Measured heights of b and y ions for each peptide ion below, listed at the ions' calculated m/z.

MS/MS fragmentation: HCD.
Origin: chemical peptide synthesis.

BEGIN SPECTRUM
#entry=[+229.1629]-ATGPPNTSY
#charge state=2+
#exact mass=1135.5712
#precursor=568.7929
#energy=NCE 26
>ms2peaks
182.081[361] (y1),269.113[474] (y2),301.207[52] (b1),370.161[82] (y3),402.255[93] (b2)
459.276[784] (b3),556.329[361] (b4),581.257[31] (y5),678.309[72] (y6),767.425[1000] (b6)
836.378[31] (y8),868.473[701] (b7),955.505[206] (b8)
END SPECTRUM

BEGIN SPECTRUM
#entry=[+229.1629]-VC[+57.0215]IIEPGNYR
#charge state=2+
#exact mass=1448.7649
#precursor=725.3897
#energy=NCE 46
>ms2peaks
175.119[560] (y1),329.239[440] (b1),338.182[100] (y2),452.225[20] (y3),489.269[1000] (b2)
509.247[30] (y4),602.353[510] (b3),606.299[710] (y5),715.437[190] (b4),735.342[20] (y6)
844.480[130] (b5),848.426[50] (y7),961.510[20] (y8),1121.541[40] (y9)
END SPECTRUM

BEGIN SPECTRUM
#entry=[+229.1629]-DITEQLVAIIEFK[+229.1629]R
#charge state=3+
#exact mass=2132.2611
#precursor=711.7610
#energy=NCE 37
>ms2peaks
175.119[710] (y1),340.226[330] (y3^2+),345.197[610] (b1),458.281[230] (b2),517.832[120] (y6^2+)
553.350[240] (y7^2+),559.329[310] (b3),659.426[100] (y9^2+),679.445[120] (y3),688.371[460] (b4)
723.456[140] (y10^2+),808.488[180] (y4),816.430[1000] (b5),838.501[140] (y12^2+),921.572[340] (y5)
929.514[460] (b6),980.082[230] (b13^2+),1028.583[190] (b7),1034.656[180] (y6),1099.620[200] (b8)
1105.693[330] (y7),1204.761[100] (y8)
END SPECTRUM

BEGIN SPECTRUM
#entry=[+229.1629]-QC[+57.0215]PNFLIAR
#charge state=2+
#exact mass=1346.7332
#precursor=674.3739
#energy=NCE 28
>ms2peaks
175.119[1000] (y1),246.156[170] (y2),358.229[830] (b1),359.240[180] (y3),472.324[80] (y4)
495.763[150] (y8^2+),518.259[710] (b2),619.393[60] (y5),729.355[290] (b4),733.436[40] (y6)
830.488[670] (y7),876.424[500] (b5),989.508[510] (b6),990.519[820] (y8),1102.592[240] (b7)
1173.629[280] (b8)
END SPECTRUM

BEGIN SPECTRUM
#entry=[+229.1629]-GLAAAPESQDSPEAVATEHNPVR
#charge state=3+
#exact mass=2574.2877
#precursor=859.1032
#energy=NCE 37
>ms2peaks
175.119[70] (y1),287.192[30] (b1),311.675[20] (y5^2+),371.240[150] (y3),400.276[80] (b2)
426.720[20] (y7^2+),462.238[40] (y8^2+),471.313[180] (b3),485.283[90] (y4),511.773[20] (y9^2+)
542.350[500] (b4),547.291[30] (y10^2+),611.812[20] (y11^2+),613.387[1000] (b5),622.342[170] (y5)
660.339[60] (y12^2+),703.855[10] (y13^2+),710.440[10] (b6),751.385[60] (y6),839.482[160] (b7)
852.432[120] (y7),923.469[250] (y8),926.514[60] (b8),1022.538[110] (y9),1054.573[20] (b9)
1093.575[100] (y10),1169.600[70] (b10),1222.617[50] (y11),1256.632[60] (b11),1319.670[160] (y12)
1406.702[40] (y13),1521.729[20] (y14)
END SPECTRUM

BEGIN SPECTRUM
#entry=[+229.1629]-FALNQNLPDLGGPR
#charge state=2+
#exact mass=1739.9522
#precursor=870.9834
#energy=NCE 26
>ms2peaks
175.119[20] (y1),272.172[30] (y2),329.193[30] (y3),377.239[280] (b1),386.215[80] (y4)
448.276[240] (b2),499.299[1000] (y5),561.360[230] (b3),614.326[20] (y6),675.403[110] (b4)
711.378[250] (y7),803.461[90] (b5),824.462[60] (y8),917.504[100] (b6),938.505[70] (y9)
1030.588[190] (b7),1066.564[40] (y10),1180.607[100] (y11),1242.668[260] (b9),1293.691[70] (y12)
1355.752[30] (b10),1364.728[90] (y13),1412.774[20] (b11),1469.795[20] (b12)
END SPECTRUM

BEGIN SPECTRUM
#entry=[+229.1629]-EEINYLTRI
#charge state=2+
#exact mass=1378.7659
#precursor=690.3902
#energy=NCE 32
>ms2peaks
288.203[70] (y2),359.213[450] (b1),389.251[120] (y3),488.255[490] (b2),502.335[60] (y4)
601.339[260] (b3),624.843[1000] (b8^2+),665.398[120] (y5),715.382[770] (b4),779.441[230] (y6)
878.446[760] (b5),892.525[340] (y7),991.530[410] (b6),1021.568[330] (y8),1092.578[190] (b7)
END SPECTRUM

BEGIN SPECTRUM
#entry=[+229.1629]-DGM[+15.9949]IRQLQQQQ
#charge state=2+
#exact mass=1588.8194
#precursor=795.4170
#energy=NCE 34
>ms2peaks
147.076[430] (y1),275.135[140] (y2),345.197[1000] (b1),402.219[110] (b2),403.194[60] (y3)
409.723[40] (b5^2+),473.753[30] (b6^2+),530.295[40] (b7^2+),531.252[40] (y4),549.254[80] (b3)
594.324[60] (b8^2+),658.353[100] (b9^2+),662.338[60] (b4),722.382[230] (b10^2+),772.395[30] (y6)
928.496[70] (y7),1041.580[90] (y8),1187.640[30] (b8),1188.615[20] (y9),1245.637[70] (y10)
1315.699[20] (b9)
END SPECTRUM